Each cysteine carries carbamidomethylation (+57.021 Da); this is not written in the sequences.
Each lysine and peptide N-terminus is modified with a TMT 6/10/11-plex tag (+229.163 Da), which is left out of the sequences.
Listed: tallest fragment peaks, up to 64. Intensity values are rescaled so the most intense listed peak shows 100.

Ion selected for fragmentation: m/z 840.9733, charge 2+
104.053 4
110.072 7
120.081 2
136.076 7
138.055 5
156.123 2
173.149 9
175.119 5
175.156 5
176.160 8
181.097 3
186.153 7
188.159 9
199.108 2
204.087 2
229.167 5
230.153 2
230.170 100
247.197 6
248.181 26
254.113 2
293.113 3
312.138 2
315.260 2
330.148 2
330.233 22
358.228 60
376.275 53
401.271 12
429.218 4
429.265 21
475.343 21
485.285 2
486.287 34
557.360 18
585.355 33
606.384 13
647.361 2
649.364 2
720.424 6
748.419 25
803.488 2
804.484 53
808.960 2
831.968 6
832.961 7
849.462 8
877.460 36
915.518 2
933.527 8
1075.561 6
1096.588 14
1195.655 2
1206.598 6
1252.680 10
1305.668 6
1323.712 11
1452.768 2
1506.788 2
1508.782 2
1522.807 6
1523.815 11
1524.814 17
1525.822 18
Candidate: QAGVYEPTMVK - high
Chemical formula: C70[13C]8H127N15[15N]2O21S
Theoretical neutral mass: 1679.9322 Da
Mass error: -0.1 ppm
Intensity explained: 78%
Backbone bonds with an ion: 9 of 10
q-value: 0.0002
Fragment ions:
104.053 4 imm M
110.072 7 unknown
120.081 2 unknown
136.076 7 imm Y
138.055 5 unknown
156.123 2 unknown
173.149 9 unknown
175.119 5 unknown
175.156 5 unknown
176.160 8 unknown
181.097 3 int(PT-H2O)
186.153 7 unknown
188.159 9 unknown
199.108 2 int(PT)
204.087 2 unknown
229.167 5 unknown
230.153 2 unknown
230.170 100 intact tag
247.197 6 unknown
248.181 26 unknown
254.113 2 unknown
293.113 3 int(YE)
312.138 2 int(PTM-H2O)
315.260 2 unknown
330.148 2 int(PTM)
330.233 22 a1+
358.228 60 b1+
376.275 53 y1+
401.271 12 a2+
429.218 4 int(PTMV)
429.265 21 b2+
475.343 21 y2+
485.285 2 unknown
486.287 34 b3+
557.360 18 a4+
585.355 33 b4+
606.384 13 y3+
647.361 2 unknown
649.364 2 unknown
720.424 6 a5+
748.419 25 b5+
803.488 2 unknown
804.484 53 y5+
808.960 2 unknown
831.968 6 parent-H2O++
832.961 7 unknown
849.462 8 a6+
877.460 36 b6+
915.518 2 y6-H2O+
933.527 8 y6+
1075.561 6 b8+
1096.588 14 y7+
1195.655 2 y8+
1206.598 6 b9+
1252.680 10 y9+
1305.668 6 b10+
1323.712 11 y10+
1452.768 2 unknown
1506.788 2 unknown
1508.782 2 unknown
1522.807 6 unknown
1523.815 11 unknown
1524.814 17 unknown
1525.822 18 unknown

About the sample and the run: The sample under study is from Oreochromis niloticus niloticus. Recorded for this sample: fraction: 10. Protease for the digest: trypsin. How were the spectra acquired? On Q Exactive, using HCD.